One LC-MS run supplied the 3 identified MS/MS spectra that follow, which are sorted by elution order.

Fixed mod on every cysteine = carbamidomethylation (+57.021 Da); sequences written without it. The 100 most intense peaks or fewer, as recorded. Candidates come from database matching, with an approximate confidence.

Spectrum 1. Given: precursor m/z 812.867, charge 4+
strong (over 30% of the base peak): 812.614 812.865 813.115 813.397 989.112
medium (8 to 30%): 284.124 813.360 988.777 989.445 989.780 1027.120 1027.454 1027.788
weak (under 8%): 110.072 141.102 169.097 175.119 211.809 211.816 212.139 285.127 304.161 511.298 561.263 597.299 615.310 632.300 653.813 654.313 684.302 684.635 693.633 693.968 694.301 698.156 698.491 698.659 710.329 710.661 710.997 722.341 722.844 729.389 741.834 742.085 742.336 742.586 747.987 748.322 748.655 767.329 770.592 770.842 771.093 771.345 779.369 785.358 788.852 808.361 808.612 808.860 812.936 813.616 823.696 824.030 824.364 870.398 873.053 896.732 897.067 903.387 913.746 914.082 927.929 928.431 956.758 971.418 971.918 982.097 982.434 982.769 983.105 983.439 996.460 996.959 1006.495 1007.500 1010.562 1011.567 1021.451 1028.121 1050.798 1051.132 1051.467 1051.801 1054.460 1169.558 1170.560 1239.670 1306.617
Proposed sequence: PADPEEQQSHHHHHHHHYGGLFAGAEER with an M+1 precursor - 90%
Peak assignments: 813.115 -> prec 4+ 2nd isotope | 812.865 -> prec 4+ isotope | 812.614 -> prec 4+ | 989.112 -> y25 3+ isotope | 989.445 -> y25 3+ 2nd isotope | 988.777 -> y25 3+ | 284.124 -> b3 | 1027.454 -> y26 3+ isotope | 1027.788 -> y26 3+ 2nd isotope | 813.360 -> prec 4+ 3rd isotope | 989.780 -> y25 3+ 3rd isotope | 1027.120 -> y26 3+ | 1051.467 -> y27 3+ 2nd isotope | 1051.132 -> y27 3+ isotope | 1028.121 -> y26 3+ 3rd isotope | 141.102 -> a2 | 169.097 -> b2 | 770.842 -> y26 4+ isotope | 808.612 -> prec-NH3 4+ isotope | 742.085 -> y25 4+ isotope | 1050.798 -> y27 3+ | 1006.495 -> y10 | 1051.801 -> y27 3+ 3rd isotope | 808.361 -> prec-NH3 4+ | 742.336 -> y25 4+ 2nd isotope | 693.968 -> b17 3+ isotope | 748.322 -> b18 3+ isotope | 741.834 -> y25 4+ | 771.093 -> y26 4+ 2nd isotope | 1169.558 -> y11 | 779.369 -> y7 | 304.161 -> y2 | 561.263 -> y5 | 770.592 -> y26 4+ | 742.586 -> y25 4+ 3rd isotope | 982.769 -> b26 3+ 2nd isotope | 632.300 -> y6 | 771.345 -> y26 4+ 3rd isotope | 653.813 -> y12 2+ | 971.418 -> b16 2+ | 824.364 -> b21 3+ 2nd isotope | 747.987 -> b18 3+ | 824.030 -> b21 3+ isotope | 654.313 -> y12 2+ isotope | 1007.500 -> y10 isotope | 748.655 -> b18 3+ 2nd isotope | 823.696 -> b21 3+ | 971.918 -> b16 2+ isotope | 808.860 -> prec-NH3 4+ 2nd isotope | 693.633 -> b17 3+ | 285.127 -> b3 isotope | 982.434 -> b26 3+ isotope | 175.119 -> y1 | 996.959 -> y17 2+ isotope | 996.460 -> y17 2+ | 1170.560 -> y11 isotope | 927.929 -> y16 2+ | 710.661 -> y18 3+ isotope | 982.097 -> b26 3+ | 870.398 -> y22 3+ | 694.301 -> b17 3+ 2nd isotope | 110.072 -> imm H | 722.341 -> y13 2+ | 722.844 -> y13 2+ isotope | 983.105 -> b26 3+ 3rd isotope | 928.431 -> y16 2+ isotope | 1306.617 -> y12 | 710.329 -> y18 3+ | 710.997 -> y18 3+ 2nd isotope

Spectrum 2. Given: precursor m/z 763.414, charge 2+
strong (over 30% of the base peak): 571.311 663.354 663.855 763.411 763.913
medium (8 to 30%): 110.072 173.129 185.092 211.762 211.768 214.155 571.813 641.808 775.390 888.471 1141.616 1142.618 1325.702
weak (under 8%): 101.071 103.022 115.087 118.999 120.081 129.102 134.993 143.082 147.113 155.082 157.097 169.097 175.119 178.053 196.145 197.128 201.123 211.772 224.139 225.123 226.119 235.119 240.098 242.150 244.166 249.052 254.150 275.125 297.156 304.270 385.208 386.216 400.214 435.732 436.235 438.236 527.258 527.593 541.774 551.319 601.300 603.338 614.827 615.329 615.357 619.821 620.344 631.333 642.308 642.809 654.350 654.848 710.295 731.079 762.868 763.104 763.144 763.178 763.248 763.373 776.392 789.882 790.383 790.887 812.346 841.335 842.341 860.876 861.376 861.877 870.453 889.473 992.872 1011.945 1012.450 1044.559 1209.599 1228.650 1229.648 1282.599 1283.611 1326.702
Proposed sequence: SLPSPGVLCGSARPK - 99%
Peak assignments: 663.354 -> y13 2+ | 571.311 -> y11 2+ | 663.855 -> y13 2+ isotope | 763.411 -> prec 2+ | 763.913 -> prec 2+ isotope | 1141.616 -> y11 | 571.813 -> y11 2+ isotope | 1325.702 -> y13 | 173.129 -> a2 | 888.471 -> y8 | 185.092 -> int PS | 1142.618 -> y11 isotope | 775.390 -> y7 | 1228.650 -> y12 | 157.097 -> int GV | 1326.702 -> y13 isotope | 615.357 -> y6 | 201.123 -> b2 | 435.732 -> y8-H2O 2+ | 614.827 -> y12 2+ | 889.473 -> y8 isotope | 438.236 -> int PSPGV | 654.350 -> y13-H2O 2+ | 244.166 -> y2 | 1229.648 -> y12 isotope | 551.319 -> int PSPGVL | 254.150 -> int PGV | 776.392 -> y7 isotope | 155.082 -> int PG | 385.208 -> b4 | 1044.559 -> y10 | 436.235 -> y8-H2O 2+ isotope | 147.113 -> y1 | 129.102 -> y1-H2O | 615.329 -> y12 2+ isotope | 620.344 -> b7-H2O

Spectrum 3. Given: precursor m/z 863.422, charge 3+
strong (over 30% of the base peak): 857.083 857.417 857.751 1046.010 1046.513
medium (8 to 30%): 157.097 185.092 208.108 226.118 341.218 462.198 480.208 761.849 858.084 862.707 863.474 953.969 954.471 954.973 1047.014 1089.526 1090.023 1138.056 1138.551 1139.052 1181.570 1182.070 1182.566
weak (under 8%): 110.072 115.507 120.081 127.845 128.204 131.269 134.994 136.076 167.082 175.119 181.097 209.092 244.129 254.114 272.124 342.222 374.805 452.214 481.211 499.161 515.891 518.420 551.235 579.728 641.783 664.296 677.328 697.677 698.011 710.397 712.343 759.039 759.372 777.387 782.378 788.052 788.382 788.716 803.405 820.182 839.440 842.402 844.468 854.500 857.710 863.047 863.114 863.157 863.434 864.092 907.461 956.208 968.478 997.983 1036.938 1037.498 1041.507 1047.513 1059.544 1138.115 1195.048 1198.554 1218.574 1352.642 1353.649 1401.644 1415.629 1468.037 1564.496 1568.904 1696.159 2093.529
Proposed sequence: QPSPSPSPTERAPASEEEFQFLR with an M+1 precursor - 90%
Peak assignments: 857.417 -> prec-H2O 3+ isotope | 857.751 -> prec-H2O 3+ 2nd isotope | 857.083 -> prec-H2O 3+ | 1046.010 -> y18 2+ | 1046.513 -> y18 2+ isotope | 1047.014 -> y18 2+ 2nd isotope | 954.471 -> y16 2+ isotope | 953.969 -> y16 2+ | 858.084 -> prec-H2O 3+ 3rd isotope | 1138.056 -> y20 2+ | 954.973 -> y16 2+ 2nd isotope | 480.208 -> b5-NH3 | 157.097 -> int PS-CO | 1182.070 -> y21 2+ isotope | 1138.551 -> y20 2+ isotope | 1182.566 -> y21 2+ 2nd isotope | 1139.052 -> y20 2+ 2nd isotope | 185.092 -> int PS | 1181.570 -> y21 2+ | 226.118 -> b2 | 208.108 -> b2-H2O | 1089.526 -> y19 2+ | 1090.023 -> y19 2+ isotope | 254.114 -> int SPS-H2O | 1352.642 -> y11 | 759.372 -> y20 3+ isotope | 710.397 -> y5 | 272.124 -> int SPS | 175.119 -> y1 | 788.382 -> y21 3+ isotope | 968.478 -> y7 | 1218.574 -> b12-NH3 | 1037.498 -> y18-NH3 2+ | 167.082 -> int PS-H2O | 209.092 -> b2-NH3 | 1047.513 -> y18 2+ 3rd isotope | 481.211 -> b5-NH3 isotope | 1198.554 -> b22-NH3 2+ | 839.440 -> y6 | 1353.649 -> y11 isotope | 664.296 -> b7-NH3 | 788.716 -> y21 3+ 2nd isotope | 759.039 -> y20 3+ | 120.081 -> imm F | 788.052 -> y21 3+ | 712.343 -> y12 2+

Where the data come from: Material from Homo sapiens was analysed. Sample details: strain: U2OS; material: cells; extract: SUMO-modified peptides enriched; method: Q Exactive HF, unfractionated; fraction: unfractionated. enzyme=trypsin. Spectra were acquired by HCD fragmentation.